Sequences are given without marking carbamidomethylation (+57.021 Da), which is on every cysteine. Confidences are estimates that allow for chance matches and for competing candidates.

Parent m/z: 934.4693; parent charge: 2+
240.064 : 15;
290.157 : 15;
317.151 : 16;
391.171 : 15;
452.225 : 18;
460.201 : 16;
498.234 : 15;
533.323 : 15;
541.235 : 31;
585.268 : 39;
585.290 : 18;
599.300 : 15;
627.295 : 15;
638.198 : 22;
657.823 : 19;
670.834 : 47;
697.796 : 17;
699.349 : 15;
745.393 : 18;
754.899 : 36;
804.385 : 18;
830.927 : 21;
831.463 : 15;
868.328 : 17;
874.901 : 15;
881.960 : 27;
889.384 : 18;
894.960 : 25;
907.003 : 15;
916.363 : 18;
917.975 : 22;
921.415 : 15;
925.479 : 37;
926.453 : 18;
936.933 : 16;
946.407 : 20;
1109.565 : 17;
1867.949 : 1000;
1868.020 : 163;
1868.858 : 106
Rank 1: SATTHSPLNSLVNENQR, 60%
Identified fragments: {"498.234": "b5", "585.268": "b6", "585.290": "y10-NH3 2+", "745.393": "y13-H2O 2+", "881.960": "y16-H2O 2+", "925.479": "parent-H2O 2+", "1109.565": "b11"}

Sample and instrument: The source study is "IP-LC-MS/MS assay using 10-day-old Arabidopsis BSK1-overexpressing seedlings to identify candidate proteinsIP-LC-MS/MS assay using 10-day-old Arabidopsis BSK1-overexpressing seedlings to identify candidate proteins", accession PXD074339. Sampled organism(s): Arabidopsis thaliana. Sample conditions: material: seedlings; time: 10 days; extract: anti-GFP immunoprecipitation. Protein cleavage by trypsin. Setup: timsTOF Pro, CID.